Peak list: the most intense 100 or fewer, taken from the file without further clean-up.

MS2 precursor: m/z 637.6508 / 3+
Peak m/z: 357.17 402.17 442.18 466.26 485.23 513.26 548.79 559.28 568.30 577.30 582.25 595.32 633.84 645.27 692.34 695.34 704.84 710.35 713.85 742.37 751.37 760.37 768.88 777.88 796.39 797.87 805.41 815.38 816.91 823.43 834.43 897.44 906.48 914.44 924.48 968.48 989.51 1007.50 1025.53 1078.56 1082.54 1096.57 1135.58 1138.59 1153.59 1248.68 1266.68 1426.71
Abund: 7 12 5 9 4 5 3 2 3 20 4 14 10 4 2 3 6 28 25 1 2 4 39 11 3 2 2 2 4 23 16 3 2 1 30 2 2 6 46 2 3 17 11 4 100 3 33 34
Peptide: (cam)-GELQC(cam)IGATTLDEYRK
ID confidence: very low
Not ruled out: (cam)-GELQC(cam)IGATTIDEYRK (very low); GE(cam)LQC(cam)IGATTLDEYRK (very low)
Measured neutral mass: 1909.931 Da
Ion assignments (top candidate): 595.32 [y4], 710.35 [y5], 823.43 [y6], 924.48 [y7], 1025.53 [y8], 513.26 [y8^2], 1096.57 [y9], 548.79 [y9^2], 1153.59 [y10], 577.30 [y10^2], 1266.68 [y11], 633.84 [y11^2], 1426.71 [y12], 713.85 [y12^2], 777.88 [y13^2], 834.43 [y14^2], 485.23 [b4], 645.27 [b5], 815.38 [b7], 692.34 [y5-H2O], 805.41 [y6-H2O], 906.48 [y7-H2O], 1078.56 [y9-H2O], 1135.58 [y10-H2O], 568.30 [y10-H2O^2], 1248.68 [y11-H2O], 704.84 [y12-H2O^2], 768.88 [y13-H2O^2]

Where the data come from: The sample comes from Arabidopsis thaliana. Conditions of this sample: material: rosette leaf, StrepTactin affinity eluate. Protease used: trypsin. Measured on Q Exactive.